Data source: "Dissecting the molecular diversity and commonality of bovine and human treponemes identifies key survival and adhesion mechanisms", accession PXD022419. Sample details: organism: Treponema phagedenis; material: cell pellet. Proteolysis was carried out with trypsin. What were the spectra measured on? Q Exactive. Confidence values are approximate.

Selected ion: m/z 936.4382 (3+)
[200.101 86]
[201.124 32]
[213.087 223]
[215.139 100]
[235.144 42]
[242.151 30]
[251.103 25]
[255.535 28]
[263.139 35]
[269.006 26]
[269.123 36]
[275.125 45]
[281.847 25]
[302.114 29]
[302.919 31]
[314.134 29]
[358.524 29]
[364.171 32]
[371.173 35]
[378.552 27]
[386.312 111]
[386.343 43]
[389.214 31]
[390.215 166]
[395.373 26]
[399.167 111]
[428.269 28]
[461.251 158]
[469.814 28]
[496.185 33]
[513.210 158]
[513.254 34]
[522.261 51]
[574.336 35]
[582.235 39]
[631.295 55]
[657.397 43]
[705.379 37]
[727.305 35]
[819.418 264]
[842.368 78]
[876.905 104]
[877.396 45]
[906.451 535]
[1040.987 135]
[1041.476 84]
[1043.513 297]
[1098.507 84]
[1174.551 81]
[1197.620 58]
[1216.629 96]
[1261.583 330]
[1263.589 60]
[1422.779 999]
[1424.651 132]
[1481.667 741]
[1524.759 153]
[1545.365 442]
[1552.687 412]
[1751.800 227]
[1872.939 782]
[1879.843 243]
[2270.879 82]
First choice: ITPDWNSLEAQAGYSMHSGGMLAGWK (0.99)
Modifications: none
Mass error: +3.0 ppm
Intensity explained: 47%
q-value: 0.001
Interpreted peaks:
390.215: y3
461.251: y4
574.336: y5
705.379: y6
819.418: y8
906.451: y9
1043.513: y10
522.261: y10++
1174.551: y11
1261.583: y12
631.295: y12++
1424.651: y13
1481.667: y14
1751.800: y17
1040.987: y20++
215.139: b2
513.254: y10-H2O++
200.101: AQ internal
201.124: SL internal
213.087: PD internal
242.151: LAG internal
251.103: YS internal
302.114: DW internal
314.134: TPD internal
399.167: PDW internal
513.210: PDWN internal